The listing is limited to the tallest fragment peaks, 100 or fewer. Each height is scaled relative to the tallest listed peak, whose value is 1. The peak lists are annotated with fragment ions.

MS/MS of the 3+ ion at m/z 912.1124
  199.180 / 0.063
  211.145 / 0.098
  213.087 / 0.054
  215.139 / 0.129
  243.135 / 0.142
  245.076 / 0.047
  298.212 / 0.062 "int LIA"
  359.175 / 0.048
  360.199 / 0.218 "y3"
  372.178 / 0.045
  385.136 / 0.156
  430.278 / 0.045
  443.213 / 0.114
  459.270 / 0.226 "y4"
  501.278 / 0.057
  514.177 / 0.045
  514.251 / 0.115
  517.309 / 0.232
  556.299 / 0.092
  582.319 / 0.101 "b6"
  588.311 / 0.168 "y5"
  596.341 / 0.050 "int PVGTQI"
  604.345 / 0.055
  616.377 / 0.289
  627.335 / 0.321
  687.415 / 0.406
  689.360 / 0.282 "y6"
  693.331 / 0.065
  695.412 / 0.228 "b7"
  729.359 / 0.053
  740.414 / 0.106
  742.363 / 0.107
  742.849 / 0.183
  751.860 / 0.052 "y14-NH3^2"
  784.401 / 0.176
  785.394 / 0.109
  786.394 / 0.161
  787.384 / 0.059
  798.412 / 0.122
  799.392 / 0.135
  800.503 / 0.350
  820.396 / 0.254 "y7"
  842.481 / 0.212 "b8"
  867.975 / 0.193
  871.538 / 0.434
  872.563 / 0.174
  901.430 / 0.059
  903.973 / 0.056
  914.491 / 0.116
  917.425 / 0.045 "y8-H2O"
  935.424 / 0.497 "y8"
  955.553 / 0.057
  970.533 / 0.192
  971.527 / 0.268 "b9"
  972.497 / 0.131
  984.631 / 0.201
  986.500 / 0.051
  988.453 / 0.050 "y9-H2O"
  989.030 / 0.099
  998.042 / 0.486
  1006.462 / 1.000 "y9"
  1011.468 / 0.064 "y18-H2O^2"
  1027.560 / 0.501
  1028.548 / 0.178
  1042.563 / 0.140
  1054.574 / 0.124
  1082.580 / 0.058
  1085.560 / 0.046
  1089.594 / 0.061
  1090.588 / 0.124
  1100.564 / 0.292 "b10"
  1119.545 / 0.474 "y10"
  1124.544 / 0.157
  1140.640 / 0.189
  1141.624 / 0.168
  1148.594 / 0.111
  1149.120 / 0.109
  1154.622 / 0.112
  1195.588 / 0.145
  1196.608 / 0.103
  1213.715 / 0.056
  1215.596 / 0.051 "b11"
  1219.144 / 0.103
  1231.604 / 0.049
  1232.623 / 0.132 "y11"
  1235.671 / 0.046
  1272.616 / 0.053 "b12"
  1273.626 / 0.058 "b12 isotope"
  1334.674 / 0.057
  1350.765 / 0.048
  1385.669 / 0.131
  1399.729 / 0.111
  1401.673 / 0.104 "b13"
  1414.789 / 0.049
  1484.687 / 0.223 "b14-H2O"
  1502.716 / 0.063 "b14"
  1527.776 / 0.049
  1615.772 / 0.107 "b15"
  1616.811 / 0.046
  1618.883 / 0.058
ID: VPVGTQIFEEDGETLIADMTEVGQR
Match probability: 0.99
Close rivals: -
Modifications: none
Formula: C117H188N30O43S
Calculated mass: 2733.3167 Da
Mass error: -0.5 ppm
Matched intensity: 36%
Source protein: GTPase Obg (obgE, A0ABX6EN74)
Residues whose order the peaks leave open: V1-Q6, G23-R25

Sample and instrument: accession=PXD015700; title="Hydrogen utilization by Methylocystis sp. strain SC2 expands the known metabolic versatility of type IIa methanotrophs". organism=Methylocystis hydrogenophila. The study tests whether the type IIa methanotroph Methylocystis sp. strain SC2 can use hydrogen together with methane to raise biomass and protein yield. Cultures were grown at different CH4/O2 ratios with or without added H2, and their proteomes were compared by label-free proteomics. Conditions of this sample: strain: SC2; material: cells. Protease for the digest: trypsin. MS/MS acquired on Q Exactive.